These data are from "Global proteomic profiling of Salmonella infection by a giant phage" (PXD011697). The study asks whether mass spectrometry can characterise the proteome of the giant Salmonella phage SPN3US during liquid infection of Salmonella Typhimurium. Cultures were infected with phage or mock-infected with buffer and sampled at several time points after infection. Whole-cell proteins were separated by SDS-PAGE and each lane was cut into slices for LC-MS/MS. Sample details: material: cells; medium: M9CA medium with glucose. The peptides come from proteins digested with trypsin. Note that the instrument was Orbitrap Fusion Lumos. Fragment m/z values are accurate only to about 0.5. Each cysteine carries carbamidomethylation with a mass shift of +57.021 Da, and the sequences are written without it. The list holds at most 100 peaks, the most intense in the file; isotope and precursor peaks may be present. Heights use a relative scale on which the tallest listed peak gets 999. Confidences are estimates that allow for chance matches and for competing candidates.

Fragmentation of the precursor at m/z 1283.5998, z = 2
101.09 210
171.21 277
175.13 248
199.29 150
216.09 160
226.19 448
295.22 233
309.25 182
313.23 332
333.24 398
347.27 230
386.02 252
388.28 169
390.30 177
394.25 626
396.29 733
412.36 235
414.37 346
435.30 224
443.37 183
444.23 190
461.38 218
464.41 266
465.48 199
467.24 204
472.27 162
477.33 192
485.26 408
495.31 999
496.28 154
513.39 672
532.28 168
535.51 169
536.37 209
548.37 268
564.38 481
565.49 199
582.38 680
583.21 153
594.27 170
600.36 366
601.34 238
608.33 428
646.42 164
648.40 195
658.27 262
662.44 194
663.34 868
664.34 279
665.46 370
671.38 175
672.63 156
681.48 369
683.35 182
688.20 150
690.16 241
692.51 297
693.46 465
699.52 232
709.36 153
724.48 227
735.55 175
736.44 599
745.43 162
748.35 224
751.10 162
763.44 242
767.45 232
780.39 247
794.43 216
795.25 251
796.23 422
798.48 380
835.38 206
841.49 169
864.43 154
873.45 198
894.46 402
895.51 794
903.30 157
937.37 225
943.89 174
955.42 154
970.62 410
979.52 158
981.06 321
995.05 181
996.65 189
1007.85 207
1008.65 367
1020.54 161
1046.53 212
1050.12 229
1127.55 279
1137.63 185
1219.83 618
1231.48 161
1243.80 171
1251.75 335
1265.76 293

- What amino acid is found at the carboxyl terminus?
  Lysine (K)

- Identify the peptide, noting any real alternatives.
  TPQSVSVVTNEEM[Oxidation]QM[Oxidation]HQFQSVK [99%]

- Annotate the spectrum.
  495.31,b5-18
396.29,b4-18
582.38,b6-18
513.39,b5
736.44,y6
608.33,y5
485.26,a5
333.24,y3
798.48,b8
681.48,b7-18
600.36,b6
414.37,b4
171.21,a2
780.39,b8-18
699.52,b7
461.38,y4
873.45,y7
309.25,b3-18
671.38,a7
1020.54,y8
199.29,b2

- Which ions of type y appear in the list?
  y3, y4, y5, y6, y7 and y8.

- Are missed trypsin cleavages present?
  None.

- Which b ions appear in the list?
  b2, b4, b5, b6, b7 and b8.

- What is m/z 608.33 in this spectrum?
  The m/z 608.33 peak is y5, meaning the last 5 residues (FQSVK), charge 1+.